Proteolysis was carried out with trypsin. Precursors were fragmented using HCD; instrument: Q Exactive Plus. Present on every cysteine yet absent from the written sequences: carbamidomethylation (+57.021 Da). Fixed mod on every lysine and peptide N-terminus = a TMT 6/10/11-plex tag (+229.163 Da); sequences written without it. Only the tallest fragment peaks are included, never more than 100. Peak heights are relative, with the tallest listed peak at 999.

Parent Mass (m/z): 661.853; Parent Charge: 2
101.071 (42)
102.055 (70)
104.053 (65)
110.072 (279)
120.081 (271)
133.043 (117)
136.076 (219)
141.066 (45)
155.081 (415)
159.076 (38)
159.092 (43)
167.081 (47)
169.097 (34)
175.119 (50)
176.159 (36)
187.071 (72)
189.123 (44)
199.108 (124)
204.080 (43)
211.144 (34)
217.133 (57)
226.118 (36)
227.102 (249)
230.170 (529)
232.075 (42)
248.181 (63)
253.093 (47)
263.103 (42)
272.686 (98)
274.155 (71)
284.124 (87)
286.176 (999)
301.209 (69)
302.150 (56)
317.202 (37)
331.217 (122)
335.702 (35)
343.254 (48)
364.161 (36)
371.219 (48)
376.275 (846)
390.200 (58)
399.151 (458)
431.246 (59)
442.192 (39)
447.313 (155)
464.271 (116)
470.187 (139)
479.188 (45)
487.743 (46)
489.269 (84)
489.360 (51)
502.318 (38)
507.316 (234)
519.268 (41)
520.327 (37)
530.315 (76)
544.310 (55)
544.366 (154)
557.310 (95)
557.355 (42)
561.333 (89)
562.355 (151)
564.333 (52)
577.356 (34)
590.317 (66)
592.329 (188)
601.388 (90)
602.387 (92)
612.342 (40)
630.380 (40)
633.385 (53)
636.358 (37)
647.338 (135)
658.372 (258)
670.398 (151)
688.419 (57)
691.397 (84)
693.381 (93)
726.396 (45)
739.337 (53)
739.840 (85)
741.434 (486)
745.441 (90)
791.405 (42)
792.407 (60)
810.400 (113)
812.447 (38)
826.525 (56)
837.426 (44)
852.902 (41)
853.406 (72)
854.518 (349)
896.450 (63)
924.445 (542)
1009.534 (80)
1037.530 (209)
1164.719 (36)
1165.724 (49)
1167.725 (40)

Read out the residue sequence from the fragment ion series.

Neutral mass 1321.691 Da (precursor m/z 661.853, 2+).

For the b series, read from the N-terminus and start from a proton (1.007):
b1 390.200: +389.193 = C(+57.02) with the terminal +229.16
b2 489.269: +99.069 = V
b3 590.317: +101.048 = T
b4 647.338: +57.021 = G
b5 810.400: +163.062 = Y
b6 924.445: +114.045 = N
b7 1037.530: +113.085 = L/I
Mass difference, last b ion to MH+ minus H2O: 267.16 = an open gap

Reading, N- to C-terminus: CVTGYNL<267.16> (unresolved stretches are given as masses). Any L could be I.

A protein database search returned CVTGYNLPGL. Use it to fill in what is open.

Gap 267.16 -> PGL (267.158)
Its calculated mass is 1321.690 Da, and the precursor gives 1321.691.

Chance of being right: 99%
Interpreted peaks:
ion	m/z
y3	286.18
b6	924.45
whole tag	230.17
Imm-Y	136.08
b7	1037.53
b4	647.34
Imm-C(cam)	133.04
b5	810.40
b2	489.27
a7	1009.53
b3	590.32
a6	896.45
b1	390.20
y2	189.12